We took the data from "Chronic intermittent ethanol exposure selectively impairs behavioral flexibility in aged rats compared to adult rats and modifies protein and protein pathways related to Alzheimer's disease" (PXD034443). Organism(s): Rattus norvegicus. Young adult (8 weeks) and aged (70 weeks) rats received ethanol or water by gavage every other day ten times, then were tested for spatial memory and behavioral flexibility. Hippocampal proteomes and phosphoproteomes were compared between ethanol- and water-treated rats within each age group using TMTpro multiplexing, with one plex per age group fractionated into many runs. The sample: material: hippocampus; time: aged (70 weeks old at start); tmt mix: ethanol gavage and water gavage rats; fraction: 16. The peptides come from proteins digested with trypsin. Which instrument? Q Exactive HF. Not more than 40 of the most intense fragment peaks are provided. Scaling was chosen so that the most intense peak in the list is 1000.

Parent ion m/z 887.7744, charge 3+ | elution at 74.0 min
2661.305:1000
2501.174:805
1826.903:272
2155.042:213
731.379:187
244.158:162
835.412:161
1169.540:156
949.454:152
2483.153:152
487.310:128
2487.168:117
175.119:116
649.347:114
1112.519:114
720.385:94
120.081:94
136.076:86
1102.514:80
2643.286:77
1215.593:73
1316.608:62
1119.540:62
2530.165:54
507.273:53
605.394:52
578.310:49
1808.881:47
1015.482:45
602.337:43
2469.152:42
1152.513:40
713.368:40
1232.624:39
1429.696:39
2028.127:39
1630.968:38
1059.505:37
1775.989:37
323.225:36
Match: [TMTpro]-SDAAADNYGFLLSSVDEDGVRR
Estimated probability: 99%
Not ruled out: -
PTMs: a TMTpro tag on the N-terminus; Chemical formula: C107[13C]7H178N30[15N]2O41; Theoretical neutral mass: 2660.3003 Da; Precursor mass error: +0.4 ppm; Backbone bonds with an ion: 15 of 21; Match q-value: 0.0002; Protein: TIAM Rac1 associated GEF 1 (Tiam1, A0ABK0LCY7); Location: 869-890; Protein's organism: Rattus norvegicus; Observed mass: 2660.301 Da; Residues whose order the peaks leave open: S1-D2, S13-D16, G19-R21
Interpreted peaks: 2661.31 -> prec, 1826.90 -> y(16), 2155.04 -> y(20), 731.38 -> y(6), 244.16 -> y(4)^2, 835.41 -> b(6), 1169.54 -> b(9), 949.45 -> b(7), 487.31 -> y(4), 175.12 -> y(1), 649.35 -> b(4), 1112.52 -> b(8), 720.39 -> b(5), 120.08 -> F immonium, 136.08 -> Y immonium, 1102.51 -> y(10)-NH3, 1215.59 -> y(11)-NH3, 1316.61 -> b(10), 1119.54 -> y(10), 507.27 -> b(2), 578.31 -> b(3), 1808.88 -> y(16)-H2O, 1015.48 -> y(9)-NH3, 602.34 -> y(5), 1152.51 -> b(9)-NH3, 713.37 -> y(6)-H2O, 1232.62 -> y(11), 1429.70 -> b(11)